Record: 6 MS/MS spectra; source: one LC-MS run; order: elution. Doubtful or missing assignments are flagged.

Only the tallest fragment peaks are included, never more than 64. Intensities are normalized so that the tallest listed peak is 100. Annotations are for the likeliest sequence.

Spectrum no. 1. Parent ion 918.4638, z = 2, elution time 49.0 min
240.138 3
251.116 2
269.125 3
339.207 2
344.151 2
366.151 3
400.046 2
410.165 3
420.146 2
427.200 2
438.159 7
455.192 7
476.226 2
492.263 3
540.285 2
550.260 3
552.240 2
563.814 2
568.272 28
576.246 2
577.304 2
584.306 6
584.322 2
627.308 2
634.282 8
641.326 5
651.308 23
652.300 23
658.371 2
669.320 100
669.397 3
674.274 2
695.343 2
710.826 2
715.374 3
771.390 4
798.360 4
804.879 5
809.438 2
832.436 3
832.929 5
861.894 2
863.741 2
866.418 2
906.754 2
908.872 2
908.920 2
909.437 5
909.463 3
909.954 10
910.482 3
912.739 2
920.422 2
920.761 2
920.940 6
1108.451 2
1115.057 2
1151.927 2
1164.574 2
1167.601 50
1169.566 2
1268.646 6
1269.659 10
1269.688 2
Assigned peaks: nothing assigned
Rank 1: unknown

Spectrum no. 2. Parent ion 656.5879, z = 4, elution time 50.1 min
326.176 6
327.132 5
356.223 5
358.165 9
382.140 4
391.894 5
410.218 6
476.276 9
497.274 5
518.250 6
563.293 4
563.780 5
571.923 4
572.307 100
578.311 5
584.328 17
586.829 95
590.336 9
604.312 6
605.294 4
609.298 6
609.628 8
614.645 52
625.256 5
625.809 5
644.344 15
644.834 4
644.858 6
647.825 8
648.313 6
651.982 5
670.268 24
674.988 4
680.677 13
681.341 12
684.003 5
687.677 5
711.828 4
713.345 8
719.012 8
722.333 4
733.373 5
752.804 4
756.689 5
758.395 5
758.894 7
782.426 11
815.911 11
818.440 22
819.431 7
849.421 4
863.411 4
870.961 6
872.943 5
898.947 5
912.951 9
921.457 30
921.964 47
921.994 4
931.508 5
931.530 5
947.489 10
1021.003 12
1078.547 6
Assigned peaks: 586.829: y10(2+) | 644.344: y11(2+) | 758.395: y13(2+) | 815.911: y14(2+) | 872.943: y15(2+) | 921.457: y16(2+) | 614.645: y16(3+) | 648.313: y17(3+) | 680.677: y18(3+) | 719.012: y19(3+) | 356.223: b3 | 584.328: b5 | 782.426: b7 | 578.311: y10-NH3(2+) | 912.951: y16-NH3(2+) | 670.268: int. PNDDLD | 758.894: y13(2+)+i | 921.964: y16(2+)+i
Rank 1: LLELDPTPNDDLDPGTRKPVS[+27.9949]FR - 25%; else LLELDPTPNDDLDPGT[+27.9949]RKPVSFR - 10%
These differ only in where the modification sits.

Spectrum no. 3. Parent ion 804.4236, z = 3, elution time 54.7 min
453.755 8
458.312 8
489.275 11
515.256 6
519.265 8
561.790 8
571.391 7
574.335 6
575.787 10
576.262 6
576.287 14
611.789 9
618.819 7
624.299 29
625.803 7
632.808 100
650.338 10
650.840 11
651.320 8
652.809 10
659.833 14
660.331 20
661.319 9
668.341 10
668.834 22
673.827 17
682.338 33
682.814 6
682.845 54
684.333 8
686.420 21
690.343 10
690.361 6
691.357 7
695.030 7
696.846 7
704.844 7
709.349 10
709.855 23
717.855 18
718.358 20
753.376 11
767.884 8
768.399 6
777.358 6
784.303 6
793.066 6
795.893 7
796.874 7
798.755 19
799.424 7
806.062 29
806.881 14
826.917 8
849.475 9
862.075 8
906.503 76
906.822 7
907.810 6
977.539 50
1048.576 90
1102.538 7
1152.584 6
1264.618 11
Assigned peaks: 458.312: y4 | 571.391: y5 | 686.420: y6 | 849.475: y7 | 906.503: y8 | 453.755: y8(2+) | 977.539: y9 | 489.275: y9(2+) | 1048.576: y10 | 574.335: y11(2+) | 575.787: b10(2+) | 1264.618: b11 | 632.808: b11(2+) | 682.338: b12(2+) | 717.855: b13(2+) | 753.376: b14(2+) | 624.299: b11-NH3(2+) | 673.827: b12-NH3(2+) | 709.349: b13-NH3(2+) | 798.755: precursor-NH3(3+) | 576.287: b10(2+)+i | 682.845: b12(2+)+i | 718.358: b13(2+)+i
Rank 1: IVVHPSW[+15.9949]NSNNVAAGYDIAVLR - 30%

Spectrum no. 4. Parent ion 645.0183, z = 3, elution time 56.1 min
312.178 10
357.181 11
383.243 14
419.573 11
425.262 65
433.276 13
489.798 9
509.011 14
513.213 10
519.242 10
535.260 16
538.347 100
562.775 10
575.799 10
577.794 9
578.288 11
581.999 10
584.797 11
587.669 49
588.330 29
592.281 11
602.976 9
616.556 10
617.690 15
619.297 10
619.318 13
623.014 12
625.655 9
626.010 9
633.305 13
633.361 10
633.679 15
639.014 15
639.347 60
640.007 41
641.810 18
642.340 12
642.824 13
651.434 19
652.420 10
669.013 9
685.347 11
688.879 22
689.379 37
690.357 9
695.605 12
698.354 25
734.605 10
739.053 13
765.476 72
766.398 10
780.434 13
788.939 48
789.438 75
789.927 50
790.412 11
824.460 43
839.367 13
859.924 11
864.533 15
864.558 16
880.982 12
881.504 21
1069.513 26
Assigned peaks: 312.178: y2 | 425.262: y3 | 538.347: y4 | 651.434: y5 | 765.476: y6 | 383.243: y6(2+) | 864.533: y7 | 489.798: y8(2+) | 688.879: y11(2+) | 788.939: y13(2+) | 824.460: y14(2+) | 587.669: y15(3+) | 626.010: y16(3+) | 357.181: b4 | 1069.513: b10 | 535.260: b10(2+) | 584.797: b11(2+) | 641.810: b12(2+) | 698.354: b13(2+) | 780.434: y13-NH3(2+) | 633.305: b12-NH3(2+) | 639.014: precursor-H2O(3+) | 639.347: precursor-NH3(3+) | 789.438: y13(2+)+i
Rank 1: GN[+0.9840]LASIHNFNVNLIIHR - 90%
Mods: deamidation on N2
Backbone bonds with an ion: 12 of 16
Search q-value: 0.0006
Protein: PRG3 protein (PRG3, A4IFU0)
Organism: Bos taurus

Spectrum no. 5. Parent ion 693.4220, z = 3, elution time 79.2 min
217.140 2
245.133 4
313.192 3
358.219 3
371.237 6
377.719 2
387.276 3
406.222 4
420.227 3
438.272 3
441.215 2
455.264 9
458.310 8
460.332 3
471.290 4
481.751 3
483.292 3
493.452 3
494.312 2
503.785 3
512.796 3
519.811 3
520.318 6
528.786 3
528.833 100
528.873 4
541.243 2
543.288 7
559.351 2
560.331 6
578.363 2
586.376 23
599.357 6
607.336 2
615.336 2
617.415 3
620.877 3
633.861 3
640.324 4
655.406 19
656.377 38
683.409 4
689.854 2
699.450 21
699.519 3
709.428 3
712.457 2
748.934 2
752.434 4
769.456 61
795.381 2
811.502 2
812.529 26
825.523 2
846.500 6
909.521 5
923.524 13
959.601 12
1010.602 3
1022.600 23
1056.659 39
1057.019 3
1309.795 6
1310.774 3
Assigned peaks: 387.276: y3 | 458.310: y4 | 586.376: y5 | 699.450: y6 | 812.529: y7 | 959.601: y8 | 1056.659: y9 | 528.833: y9(2+) | 578.363: y10(2+) | 1309.795: y12 | 655.406: y12(2+) | 543.288: b4 | 656.377: b5 | 769.456: b6 | 923.524: b8 | 1022.600: b9 | 560.331: b10(2+) | 633.861: b11(2+) | 846.500: b15(2+) | 520.318: y9-NH3(2+) | 752.434: b6-NH3 | 483.292: int. QQLI | 599.357: int. PFLLQ
Rank 1: [+57.0215]-TKQQLIPGVPFLLQALVR - 55%; else TK[+57.0215]QQLIPGVPFLLQALVR - 10%
These differ only in where the modification sits.

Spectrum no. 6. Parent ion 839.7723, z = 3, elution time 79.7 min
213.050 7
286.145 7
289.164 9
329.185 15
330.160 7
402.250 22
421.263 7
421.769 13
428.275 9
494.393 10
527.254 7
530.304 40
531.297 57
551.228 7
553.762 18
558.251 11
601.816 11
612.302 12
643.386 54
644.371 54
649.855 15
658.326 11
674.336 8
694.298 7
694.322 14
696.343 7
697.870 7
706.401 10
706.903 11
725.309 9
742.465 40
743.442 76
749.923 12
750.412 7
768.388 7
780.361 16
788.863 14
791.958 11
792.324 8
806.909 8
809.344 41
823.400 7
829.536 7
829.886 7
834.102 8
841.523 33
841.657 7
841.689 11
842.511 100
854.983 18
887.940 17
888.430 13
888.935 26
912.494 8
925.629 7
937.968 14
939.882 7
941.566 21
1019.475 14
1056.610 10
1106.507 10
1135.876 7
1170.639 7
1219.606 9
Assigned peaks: 289.164: y2 | 402.250: y3 | 531.297: y4 | 644.371: y5 | 743.442: y6 | 842.511: y7 | 941.566: y8 | 1056.610: y9 | 1170.639: y10 | 649.855: y11(2+) | 706.401: y12(2+) | 749.923: y13(2+) | 854.983: y15(2+) | 912.494: y16(2+) | 694.322: b6 | 809.344: b7 | 1019.475: b9 | 1106.507: b10 | 1219.606: b11 | 792.324: b7-NH3 | 834.102: precursor-NH3(3+) | 329.185: int. SLQ | 706.903: y12(2+)+i
Rank 1: VFENGFDPLSLQNDVVVLQ[+0.9840]LNR - 85%
Mods: deamidation on Q19
Backbone bonds with an ion: 14 of 21
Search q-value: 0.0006
Protein: Elastase, neutrophil expressed (ELANE, G3MWP1)
Organism: Bos taurus

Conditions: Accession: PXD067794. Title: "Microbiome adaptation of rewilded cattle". Organism of origin: Bos taurus. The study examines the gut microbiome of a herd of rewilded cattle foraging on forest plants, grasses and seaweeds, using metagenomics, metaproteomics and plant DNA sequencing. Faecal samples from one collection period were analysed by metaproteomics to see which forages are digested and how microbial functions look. Sample details: material: feces; setting: rewilded free-ranging herd, forest and coastal foraging; extract: microbial cell protein, in-gel tryptic digest. Protein cleavage by trypsin. MS instrument: timsTOF Pro.